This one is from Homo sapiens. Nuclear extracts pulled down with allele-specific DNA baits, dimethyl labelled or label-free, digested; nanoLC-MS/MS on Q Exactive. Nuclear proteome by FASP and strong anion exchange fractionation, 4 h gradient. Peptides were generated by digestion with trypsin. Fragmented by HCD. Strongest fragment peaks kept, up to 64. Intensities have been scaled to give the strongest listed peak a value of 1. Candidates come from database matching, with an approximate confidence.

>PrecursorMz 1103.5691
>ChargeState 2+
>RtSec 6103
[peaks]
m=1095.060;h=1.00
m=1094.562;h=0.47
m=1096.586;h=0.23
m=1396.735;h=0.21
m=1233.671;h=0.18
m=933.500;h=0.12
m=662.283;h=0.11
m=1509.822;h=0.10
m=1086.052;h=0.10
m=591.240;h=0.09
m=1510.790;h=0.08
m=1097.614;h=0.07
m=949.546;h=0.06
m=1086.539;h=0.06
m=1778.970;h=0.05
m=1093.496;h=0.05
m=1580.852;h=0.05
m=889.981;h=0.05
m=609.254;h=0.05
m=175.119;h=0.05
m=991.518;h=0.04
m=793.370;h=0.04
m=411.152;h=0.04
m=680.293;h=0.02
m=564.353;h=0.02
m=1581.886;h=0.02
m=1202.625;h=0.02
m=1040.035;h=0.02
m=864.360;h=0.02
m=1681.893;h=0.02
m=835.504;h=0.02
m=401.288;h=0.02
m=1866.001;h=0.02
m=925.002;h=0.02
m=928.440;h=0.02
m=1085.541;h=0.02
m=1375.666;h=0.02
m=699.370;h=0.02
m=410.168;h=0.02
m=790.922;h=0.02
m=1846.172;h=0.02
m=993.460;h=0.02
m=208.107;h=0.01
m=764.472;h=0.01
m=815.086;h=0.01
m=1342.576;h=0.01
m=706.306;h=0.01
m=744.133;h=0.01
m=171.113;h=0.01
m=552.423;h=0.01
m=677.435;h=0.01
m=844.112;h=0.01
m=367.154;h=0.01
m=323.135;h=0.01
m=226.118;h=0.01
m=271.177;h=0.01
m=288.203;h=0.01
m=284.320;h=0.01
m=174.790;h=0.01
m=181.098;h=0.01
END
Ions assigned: 1095.060: prec-NH3 2+, 1094.562: prec-H2O 2+, 1396.735: y_11, 1233.671: y_10, 933.500: y_16 2+, 1509.822: y_12, 949.546: y_8, 1778.970: y_15, 1093.496: b_10-NH3, 1580.852: y_13, 889.981: y_15 2+, 609.254: b_6-NH3, 175.119: y_1, 793.370: b_8-NH3, 411.152: b_4-NH3, 680.293: b_7-NH3, 564.353: y_4, 1681.893: y_14, 835.504: y_7, 401.288: y_3, 1866.001: y_16, 925.002: y_16-NH3 2+, 410.168: b_4-H2O, 790.922: y_13 2+, 208.107: b_2-H2O, 764.472: y_6, 677.435: y_5, 323.135: b_3-H2O, 226.118: b_2, 271.177: y_2-NH3, 288.203: y_2
Best candidate: QPDSPTALYHFNASLYLLR
Estimated probability: 0.99
Chemical formula: C102H152N26O29 | Calculated monoisotopic mass: 2205.1219 Da | Mass error: +0.8 ppm | Bond coverage: 16 of 18 | Species: Homo sapiens | Measured neutral mass: 2205.124 Da | Order not shown by the fragments: Q1-P2, H10-F11